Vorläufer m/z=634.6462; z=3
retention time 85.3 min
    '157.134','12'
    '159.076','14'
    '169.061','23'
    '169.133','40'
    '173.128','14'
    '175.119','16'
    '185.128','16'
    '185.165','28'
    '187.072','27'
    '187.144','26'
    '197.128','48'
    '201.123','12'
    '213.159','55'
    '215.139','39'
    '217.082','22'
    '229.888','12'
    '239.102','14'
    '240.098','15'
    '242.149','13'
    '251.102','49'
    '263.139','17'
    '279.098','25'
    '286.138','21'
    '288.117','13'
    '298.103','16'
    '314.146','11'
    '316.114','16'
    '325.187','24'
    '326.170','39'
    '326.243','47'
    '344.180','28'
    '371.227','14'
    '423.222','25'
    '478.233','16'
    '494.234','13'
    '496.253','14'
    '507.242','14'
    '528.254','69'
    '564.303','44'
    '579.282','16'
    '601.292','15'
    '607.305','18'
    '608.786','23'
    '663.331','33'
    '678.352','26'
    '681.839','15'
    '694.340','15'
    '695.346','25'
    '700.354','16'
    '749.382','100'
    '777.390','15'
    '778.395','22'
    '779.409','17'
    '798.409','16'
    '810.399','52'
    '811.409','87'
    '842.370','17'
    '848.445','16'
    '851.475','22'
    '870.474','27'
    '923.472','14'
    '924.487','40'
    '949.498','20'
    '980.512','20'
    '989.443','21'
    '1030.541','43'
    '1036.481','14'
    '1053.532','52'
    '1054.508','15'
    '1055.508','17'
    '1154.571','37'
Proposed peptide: EGEPVQQGQTVATVEAMK
Match confidence: 0.90
Alternative assignments: none
Formula: C79H132N22O30S; Calculated monoisotopic mass: 1900.9200 Da; Precursor mass error: -1.7 ppm; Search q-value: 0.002; Source protein: Pyruvate carboxylase c-terminal domain (pycA, O67484); Residues: 595-612; Protein's organism: Aquifex aeolicus
Fragment ions: [(159.08, "a2"), (169.06, "b2-H2O"), (187.07, "b2"), (288.12, "a3"), (298.10, "b3-H2O"), (316.11, "b3"), (478.23, "y4"), (494.23, "b5-H2O"), (678.35, "y6"), (749.38, "y7"), (848.45, "y8"), (949.50, "y9"), (1036.48, "b10-H2O")]
Probably mixed in: ITEIFGVESSGK [z=2] - b2 215.14, b3 344.18, y5 507.24, y7 663.33, y8 810.40

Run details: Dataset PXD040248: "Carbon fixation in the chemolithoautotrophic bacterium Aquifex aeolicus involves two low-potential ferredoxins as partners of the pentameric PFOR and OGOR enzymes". Organism: Aquifex aeolicus. Enzyme: trypsin. Instrument: Q Exactive; fragmentation: HCD.